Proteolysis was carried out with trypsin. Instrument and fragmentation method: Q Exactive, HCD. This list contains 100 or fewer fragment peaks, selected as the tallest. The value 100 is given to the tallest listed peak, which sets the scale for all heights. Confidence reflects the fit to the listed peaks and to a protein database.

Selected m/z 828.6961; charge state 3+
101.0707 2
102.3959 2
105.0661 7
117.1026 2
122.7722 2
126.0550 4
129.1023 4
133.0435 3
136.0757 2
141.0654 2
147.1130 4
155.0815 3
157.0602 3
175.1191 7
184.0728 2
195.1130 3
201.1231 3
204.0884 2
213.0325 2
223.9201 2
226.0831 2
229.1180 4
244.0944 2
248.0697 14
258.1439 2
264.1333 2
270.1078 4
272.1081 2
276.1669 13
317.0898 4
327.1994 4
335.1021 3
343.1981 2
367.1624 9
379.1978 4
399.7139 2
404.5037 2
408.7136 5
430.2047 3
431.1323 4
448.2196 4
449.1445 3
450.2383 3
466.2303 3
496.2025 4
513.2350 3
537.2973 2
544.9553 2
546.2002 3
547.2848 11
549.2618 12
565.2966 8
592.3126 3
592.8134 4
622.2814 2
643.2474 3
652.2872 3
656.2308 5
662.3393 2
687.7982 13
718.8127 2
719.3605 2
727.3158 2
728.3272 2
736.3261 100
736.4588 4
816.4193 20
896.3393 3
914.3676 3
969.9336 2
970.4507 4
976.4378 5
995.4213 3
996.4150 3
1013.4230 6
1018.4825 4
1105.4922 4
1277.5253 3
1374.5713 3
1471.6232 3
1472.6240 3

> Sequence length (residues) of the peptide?
24 residues long.

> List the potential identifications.
SC[Carbamidomethyl]SNPPPSSVPPGDEC[Carbamidomethyl]PGLGSETR
Certainty: 99%

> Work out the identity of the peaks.
y1 (175.12), y2 (276.17), y5 (549.26), y6 (662.34), y7 (719.36), y8 (816.42), y8++ (408.71), y9 (976.44), y10 (1105.49), y12 (1277.53), y13 (1374.57), y13++ (687.80), y14 (1471.62), y14++ (736.33), y19++ (969.93), y20++ (1018.48), b2 (248.07), b3 (335.10), b4 (449.14), b5 (546.20), b6 (643.25), b9 (914.37), b10 (1013.42), y8-H2O++ (399.71), y14-H2O++ (727.32), b3-H2O (317.09), b4-H2O (431.13), b9-H2O (896.34), b10-H2O (995.42), b10-NH3 (996.42), int PG (155.08), int PP (195.11), int LGS (258.14), int PGD (270.11), int PPGD (367.16), int PPPS (379.20), int PPPSS (466.23), int PPGDE (496.20), int PPPSSV (565.30), int PPGDEC[Carbamidomethyl] (656.23), C(cam) immonium (133.04), y14 isotope (1472.62)